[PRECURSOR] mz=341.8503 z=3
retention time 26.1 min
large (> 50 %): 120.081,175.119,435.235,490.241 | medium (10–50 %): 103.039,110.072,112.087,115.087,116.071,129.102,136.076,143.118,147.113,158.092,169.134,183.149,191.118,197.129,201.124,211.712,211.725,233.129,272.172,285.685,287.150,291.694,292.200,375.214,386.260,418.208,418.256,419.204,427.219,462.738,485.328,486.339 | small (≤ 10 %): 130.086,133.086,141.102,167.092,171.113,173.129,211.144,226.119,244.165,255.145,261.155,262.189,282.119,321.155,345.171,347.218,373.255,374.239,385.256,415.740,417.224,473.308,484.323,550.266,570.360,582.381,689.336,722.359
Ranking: {"VAFRDPYR": "very high, 99%"}
Modified residues: none
Monoisotopic mass: 1022.5298 Da
Precursor error: -0.7 ppm
Share of listed intensity explained: 50%
Backbone bonds with an ion: 5 of 7
Residues the ladder does not order: F3-R4, P6-Y7
Marked peaks: 112.087 is imm. R-NH3, 120.081 is imm. F, 136.076 is imm. Y, 143.118 is a2, 158.092 is y1-NH3, 171.113 is b2, 175.119 is y1, 321.155 is y2-NH3, 345.171 is y5-NH3++, 375.214 is internal AFR, 417.224 is y3-H2O, 418.208 is y3-NH3, 419.204 is internal FRD, 427.219 is y6++, 435.235 is y3, 462.738 is y7++, 490.241 is internal AFRD, 550.266 is y4, 689.336 is y5-NH3

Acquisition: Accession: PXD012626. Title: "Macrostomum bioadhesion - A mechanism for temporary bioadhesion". Sample from Macrostomum lignano. Recorded for this sample: strain: DV1. enzyme=trypsin. The measurements used Q Exactive as the mass spectrometer and HCD for fragmentation.